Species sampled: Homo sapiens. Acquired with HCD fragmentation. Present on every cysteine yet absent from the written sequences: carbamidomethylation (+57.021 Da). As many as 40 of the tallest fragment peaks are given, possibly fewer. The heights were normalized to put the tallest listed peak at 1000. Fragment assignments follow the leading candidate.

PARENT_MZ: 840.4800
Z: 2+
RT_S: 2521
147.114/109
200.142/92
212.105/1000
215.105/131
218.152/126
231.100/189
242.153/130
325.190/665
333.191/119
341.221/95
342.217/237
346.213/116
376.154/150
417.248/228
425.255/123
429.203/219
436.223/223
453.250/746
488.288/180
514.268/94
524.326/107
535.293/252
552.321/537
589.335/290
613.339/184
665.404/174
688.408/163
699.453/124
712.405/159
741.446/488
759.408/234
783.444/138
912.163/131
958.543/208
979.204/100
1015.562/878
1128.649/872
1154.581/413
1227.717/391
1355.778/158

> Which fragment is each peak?
mz,ion
147.114,y1
200.142,y2-H2O
212.105,b2
218.152,y2
242.153,int(LQ)
325.190,b3
341.221,int(LQV)
346.213,y3
417.248,y4
425.255,a4
436.223,b4-NH3
453.250,b4
488.288,y5
524.326,a5
535.293,b5-NH3
552.321,b5
589.335,y6
665.404,b6
688.408,y7
783.444,y16-NH3++
958.543,y10
1015.562,y11
1128.649,y12
1227.717,y13
1355.778,y14

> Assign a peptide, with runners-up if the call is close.
* PNLQVIGGNVVTAAQAK (very strong)